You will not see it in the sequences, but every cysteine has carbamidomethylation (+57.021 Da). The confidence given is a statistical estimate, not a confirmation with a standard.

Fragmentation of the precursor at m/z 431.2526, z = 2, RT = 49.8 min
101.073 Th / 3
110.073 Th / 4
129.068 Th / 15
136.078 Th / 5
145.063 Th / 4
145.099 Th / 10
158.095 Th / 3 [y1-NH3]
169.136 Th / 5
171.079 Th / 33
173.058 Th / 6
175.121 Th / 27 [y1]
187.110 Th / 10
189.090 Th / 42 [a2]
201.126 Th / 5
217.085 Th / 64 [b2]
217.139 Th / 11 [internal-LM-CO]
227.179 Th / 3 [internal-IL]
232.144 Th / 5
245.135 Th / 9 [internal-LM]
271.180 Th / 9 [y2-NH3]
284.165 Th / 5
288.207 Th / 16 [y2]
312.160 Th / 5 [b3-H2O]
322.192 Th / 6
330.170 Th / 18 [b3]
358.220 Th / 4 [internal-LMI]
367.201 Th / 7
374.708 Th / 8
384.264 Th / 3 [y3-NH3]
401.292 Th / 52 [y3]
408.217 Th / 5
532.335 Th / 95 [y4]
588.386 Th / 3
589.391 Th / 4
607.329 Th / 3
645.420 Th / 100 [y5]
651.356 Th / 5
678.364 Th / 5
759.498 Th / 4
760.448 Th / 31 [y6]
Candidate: TDLMILR
Est. probability: 99%
Also possible: n/a
PTMs: none; Theoretical neutral mass: 860.4790 Da; Mass error: +13.5 ppm; Matched intensity: 75%; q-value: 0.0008; From protein: Transcription antitermination protein NusB (nusB, A0A2R8A1N0); Residues: 87-93

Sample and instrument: Sample details: material: bacterial cells; medium: meat simulation medium; time: exponential growth phase. Proteolytic enzyme: trypsin. Instrument: Q Exactive HF-X, HCD.